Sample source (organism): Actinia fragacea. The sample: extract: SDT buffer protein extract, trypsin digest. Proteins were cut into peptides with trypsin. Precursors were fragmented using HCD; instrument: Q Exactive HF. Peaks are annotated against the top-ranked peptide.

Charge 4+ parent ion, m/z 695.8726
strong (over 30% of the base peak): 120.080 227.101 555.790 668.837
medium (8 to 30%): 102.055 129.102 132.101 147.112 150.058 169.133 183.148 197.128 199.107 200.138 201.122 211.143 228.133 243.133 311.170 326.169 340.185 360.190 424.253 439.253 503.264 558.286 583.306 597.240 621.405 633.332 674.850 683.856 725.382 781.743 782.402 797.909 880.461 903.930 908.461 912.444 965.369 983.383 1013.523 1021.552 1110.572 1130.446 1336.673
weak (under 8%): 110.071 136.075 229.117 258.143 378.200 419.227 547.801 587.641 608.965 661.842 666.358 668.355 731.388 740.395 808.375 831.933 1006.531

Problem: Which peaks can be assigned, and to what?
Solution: y1 = 147.112 | y5 = 558.286 | y9 = 1013.523 | y10 = 1110.572 | y10^2+ = 555.790 | y12 = 1336.673 | y12^2+ = 668.837 | y13^2+ = 725.382 | y14^2+ = 782.402 | y15^2+ = 831.933 | y16^2+ = 880.461 | b2 = 211.143 | b3 = 340.185 | b4 = 439.253 | b8 = 908.461 | b9 = 1021.552 | b12^2+ = 666.358 | y1-H2O = 129.102 | y2-H2O = 258.143 | a2 = 183.148 | int(PVN) = 311.170 | int(PEV) = 326.169 | int(LPVN) = 424.253 | int(PKEDL) = 583.306 | imm(E) = 102.055

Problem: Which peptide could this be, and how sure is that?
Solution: LPEVPKEDLPVNLPEPPTKEPGQEK
How sure: 99%
Runners-up: none in contention

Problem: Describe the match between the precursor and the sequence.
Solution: A theoretical m/z of 695.8734 puts the error at -1.1 ppm.